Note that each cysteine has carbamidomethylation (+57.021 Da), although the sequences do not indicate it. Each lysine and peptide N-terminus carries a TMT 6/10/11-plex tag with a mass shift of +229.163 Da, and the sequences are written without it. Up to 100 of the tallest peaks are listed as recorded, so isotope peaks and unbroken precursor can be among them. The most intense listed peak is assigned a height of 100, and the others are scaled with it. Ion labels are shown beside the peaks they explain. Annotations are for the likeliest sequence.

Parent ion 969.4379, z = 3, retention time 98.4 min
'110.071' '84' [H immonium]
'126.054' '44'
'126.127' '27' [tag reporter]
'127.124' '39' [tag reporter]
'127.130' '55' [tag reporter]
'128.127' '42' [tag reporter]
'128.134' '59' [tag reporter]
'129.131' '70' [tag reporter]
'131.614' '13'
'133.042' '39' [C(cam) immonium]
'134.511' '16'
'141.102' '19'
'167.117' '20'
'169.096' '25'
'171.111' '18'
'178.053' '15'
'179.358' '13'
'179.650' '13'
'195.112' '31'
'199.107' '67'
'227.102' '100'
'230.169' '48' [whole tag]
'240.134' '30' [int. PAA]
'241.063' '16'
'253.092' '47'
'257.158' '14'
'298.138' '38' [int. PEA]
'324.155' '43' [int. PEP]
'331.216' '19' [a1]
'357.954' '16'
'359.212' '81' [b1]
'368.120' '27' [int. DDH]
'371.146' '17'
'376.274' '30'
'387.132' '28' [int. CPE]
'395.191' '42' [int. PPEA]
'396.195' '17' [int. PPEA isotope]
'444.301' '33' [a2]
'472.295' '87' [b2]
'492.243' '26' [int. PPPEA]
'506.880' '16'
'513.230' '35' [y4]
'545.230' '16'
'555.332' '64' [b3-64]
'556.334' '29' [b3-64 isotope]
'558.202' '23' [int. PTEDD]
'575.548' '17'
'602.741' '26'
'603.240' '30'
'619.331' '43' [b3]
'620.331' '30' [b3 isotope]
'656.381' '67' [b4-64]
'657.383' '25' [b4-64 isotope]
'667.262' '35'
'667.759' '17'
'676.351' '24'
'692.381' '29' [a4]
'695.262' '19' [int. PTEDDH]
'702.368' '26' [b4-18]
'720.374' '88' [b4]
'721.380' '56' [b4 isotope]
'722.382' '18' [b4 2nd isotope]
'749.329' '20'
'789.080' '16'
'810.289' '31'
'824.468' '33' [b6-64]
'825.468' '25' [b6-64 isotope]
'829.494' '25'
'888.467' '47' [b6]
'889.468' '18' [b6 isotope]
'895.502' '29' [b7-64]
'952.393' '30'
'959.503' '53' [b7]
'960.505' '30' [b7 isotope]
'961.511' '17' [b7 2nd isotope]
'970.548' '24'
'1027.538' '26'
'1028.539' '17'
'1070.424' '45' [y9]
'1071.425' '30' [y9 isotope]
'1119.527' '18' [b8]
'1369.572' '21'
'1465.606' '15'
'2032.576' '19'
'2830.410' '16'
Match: ELM(ox)TPAACPEPPPEAPTEDDHDEL
Estimated probability: 90%
Mods: oxidation on M3
Mass error: +2.8 ppm
Share of listed intensity explained: 65%
Bonds covered: 9 of 23

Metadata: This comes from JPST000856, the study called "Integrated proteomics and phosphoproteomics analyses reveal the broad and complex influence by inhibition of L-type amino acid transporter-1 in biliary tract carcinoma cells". This sample is of Homo sapiens origin. Proteolysis: trypsin. Data were collected on Q Exactive.